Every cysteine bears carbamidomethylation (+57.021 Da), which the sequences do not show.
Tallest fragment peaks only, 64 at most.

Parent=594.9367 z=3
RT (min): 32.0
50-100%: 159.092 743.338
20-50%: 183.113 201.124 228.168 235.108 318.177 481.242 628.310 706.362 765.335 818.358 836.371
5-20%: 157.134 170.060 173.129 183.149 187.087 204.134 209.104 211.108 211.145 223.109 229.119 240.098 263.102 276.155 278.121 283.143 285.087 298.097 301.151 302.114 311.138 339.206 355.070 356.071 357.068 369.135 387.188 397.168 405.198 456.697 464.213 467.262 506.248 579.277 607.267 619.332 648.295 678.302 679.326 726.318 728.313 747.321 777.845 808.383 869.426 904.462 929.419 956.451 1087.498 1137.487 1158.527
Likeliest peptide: EVVCHASAWDFYNGK (0.99)
Modified residues: only the fixed ones; Formula: C80H111N21O24S; Calculated monoisotopic mass: 1781.7832 Da; Source protein: Angiotensin-converting enzyme (ACE, F6ZSR4); Protein's organism: Equus caballus; Neutral mass: 1781.788 Da
Annotated peaks:
159.09  imm. W
201.12  a2
204.13  y2
209.10  int HA
211.11  b2-H2O
229.12  b2
235.11  int DF-CO
263.10  int DF
283.14  int FY-CO
298.10  int CH
301.15  y3-NH3
302.11  int WD
311.14  int FY
318.18  y3
369.14  int CHA
397.17  int VCH
456.70  y7-NH3++
464.21  y4-NH3
481.24  y4
607.27  b5-H2O
628.31  y5
648.30  y11++
678.30  b6-H2O
726.32  y6-NH3
728.31  y12++
743.34  y6
765.34  b7-H2O
777.85  y13++
836.37  b8-H2O
929.42  y7
1137.49  b10-H2O
1158.53  y10

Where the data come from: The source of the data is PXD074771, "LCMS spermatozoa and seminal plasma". Organism(s): Equus caballus. Sample conditions: material: spermatozoa (semen pellet). The proteins had been digested by trypsin. Measured on Q Exactive HF (HCD).